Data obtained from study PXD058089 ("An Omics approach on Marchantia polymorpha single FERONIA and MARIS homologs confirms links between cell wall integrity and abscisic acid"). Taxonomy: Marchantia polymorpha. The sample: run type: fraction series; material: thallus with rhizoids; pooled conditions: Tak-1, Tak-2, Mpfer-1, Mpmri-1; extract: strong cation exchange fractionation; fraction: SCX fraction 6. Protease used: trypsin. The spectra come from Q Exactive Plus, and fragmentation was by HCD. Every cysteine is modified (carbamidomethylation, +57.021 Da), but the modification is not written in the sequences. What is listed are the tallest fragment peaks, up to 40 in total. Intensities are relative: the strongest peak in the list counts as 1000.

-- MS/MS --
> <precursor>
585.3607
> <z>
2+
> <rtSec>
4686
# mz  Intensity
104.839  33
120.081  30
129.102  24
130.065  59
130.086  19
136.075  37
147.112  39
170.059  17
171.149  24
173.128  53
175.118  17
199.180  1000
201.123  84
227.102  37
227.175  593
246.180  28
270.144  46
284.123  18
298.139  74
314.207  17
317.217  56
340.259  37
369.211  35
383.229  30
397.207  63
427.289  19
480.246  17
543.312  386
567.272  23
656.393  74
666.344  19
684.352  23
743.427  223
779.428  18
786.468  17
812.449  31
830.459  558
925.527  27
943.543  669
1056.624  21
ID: LIISSLPEAVK
Confidence: 0.99
PTMs: none; Elemental formula: C54H96N12O16; Error: +0.1 ppm; Explained intensity: 90%; Backbone bonds with an ion: 9 of 10; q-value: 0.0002; Order not shown by the fragments: P7-E8
Ions assigned: 199.18 a2 | 943.54 y9 | 227.18 b2 | 830.46 y8 | 543.31 y5 | 743.43 y7 | 201.12 int. IS | 298.14 int. PEA | 656.39 y6 | 397.21 int. PEAV | 317.22 y3 | 173.13 int. IS-28 | 147.11 y1 | 340.26 b3 | 227.10 int. PE | 812.45 y8-18 | 246.18 y2 | 925.53 y9-18 | 129.10 y1-18 | 1056.62 y10 | 130.09 y1-17 | 427.29 b4 | 314.21 int. IIS